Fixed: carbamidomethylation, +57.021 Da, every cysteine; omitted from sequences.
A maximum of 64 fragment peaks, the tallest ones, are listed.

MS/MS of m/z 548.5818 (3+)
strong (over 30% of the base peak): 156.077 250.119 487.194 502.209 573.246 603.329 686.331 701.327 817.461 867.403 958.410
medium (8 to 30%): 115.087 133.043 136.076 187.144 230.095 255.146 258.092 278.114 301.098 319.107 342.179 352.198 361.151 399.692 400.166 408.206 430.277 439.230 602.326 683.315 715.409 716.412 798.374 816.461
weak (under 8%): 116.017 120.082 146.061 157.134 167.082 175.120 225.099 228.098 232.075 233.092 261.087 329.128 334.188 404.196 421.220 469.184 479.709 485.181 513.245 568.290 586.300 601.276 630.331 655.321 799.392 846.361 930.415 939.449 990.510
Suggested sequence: TIHSFDPCIACSVH (very high)
PTMs: only the fixed ones | Precursor error: +0.2 ppm | Matched intensity: 62% | Cleavages seen: 11 of 13 | Measured neutral mass: 1642.724 Da | Residues the ladder does not order: T1-H3
Assigned peaks:
120.082  imm F
133.043  imm C(cam)
156.077  y1
187.144  a2
225.099  int HS
230.095  int PC-CO
232.075  int AC
255.146  y2
258.092  int PC
301.098  int ACS-H2O
319.107  int ACS
334.188  b3-H2O
342.179  y3
352.198  b3
399.692  b7++
421.220  b4-H2O
439.230  b4
479.709  b8++
487.194  int HSFD
502.209  y4
568.290  b5-H2O
573.246  y5
586.300  b5
683.315  b6-H2O
686.331  y6
701.327  b6
798.374  b7
846.361  y7
930.415  a8
958.410  b8

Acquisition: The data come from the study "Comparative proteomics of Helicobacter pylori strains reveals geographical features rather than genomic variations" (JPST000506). Recorded for this sample: organism: Helicobacter pylori. The enzyme used for digestion was trypsin.